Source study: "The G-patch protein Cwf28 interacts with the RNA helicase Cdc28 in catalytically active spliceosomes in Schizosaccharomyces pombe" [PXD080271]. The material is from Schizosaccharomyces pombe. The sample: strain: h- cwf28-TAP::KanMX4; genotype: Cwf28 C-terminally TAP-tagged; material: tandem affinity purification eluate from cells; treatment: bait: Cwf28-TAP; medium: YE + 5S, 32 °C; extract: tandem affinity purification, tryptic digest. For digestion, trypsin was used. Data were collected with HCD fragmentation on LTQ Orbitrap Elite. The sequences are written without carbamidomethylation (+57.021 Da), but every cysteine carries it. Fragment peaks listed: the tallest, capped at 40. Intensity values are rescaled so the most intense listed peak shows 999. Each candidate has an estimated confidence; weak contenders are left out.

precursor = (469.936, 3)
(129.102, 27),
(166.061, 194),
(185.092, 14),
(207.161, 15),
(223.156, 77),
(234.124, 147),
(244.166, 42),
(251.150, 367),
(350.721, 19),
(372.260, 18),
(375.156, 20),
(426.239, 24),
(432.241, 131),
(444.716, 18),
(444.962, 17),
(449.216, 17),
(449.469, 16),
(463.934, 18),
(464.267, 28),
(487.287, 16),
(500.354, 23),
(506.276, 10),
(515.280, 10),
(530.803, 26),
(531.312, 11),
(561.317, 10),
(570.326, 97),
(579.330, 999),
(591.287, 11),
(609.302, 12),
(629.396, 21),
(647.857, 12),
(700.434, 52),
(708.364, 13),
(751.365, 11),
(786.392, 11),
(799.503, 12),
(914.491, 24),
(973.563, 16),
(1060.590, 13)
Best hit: IHPSSSVAEKKPK [0.99]
Mods: none
Chemical formula: C62H106N18O19
Calculated monoisotopic mass: 1406.7882 Da
Intensity explained: 79%
Backbone bonds with an ion: 10 of 12
Species: Schizosaccharomyces pombe
Peptide ends: one end was not made by the enzyme
Order not fixed by the main ion series: P12-K13
Annotation: y1-H2O (129.102), int(PS) (185.092), a2 (223.156), y2 (244.166), b2 (251.150), y6++ (350.721), y3 (372.260), y12+++ (432.241), parent-H2O+++ (463.934), parent-H2O+++ isotope (464.267), y9++ (487.287), y4 (500.354), y10++ (530.803), y11-H2O++ (570.326), y11++ (579.330), b6-H2O (591.287), b6 (609.302), y5 (629.396), y12++ (647.857), y6 (700.434), b7 (708.364), y7 (799.503), y9 (973.563), y10 (1060.590)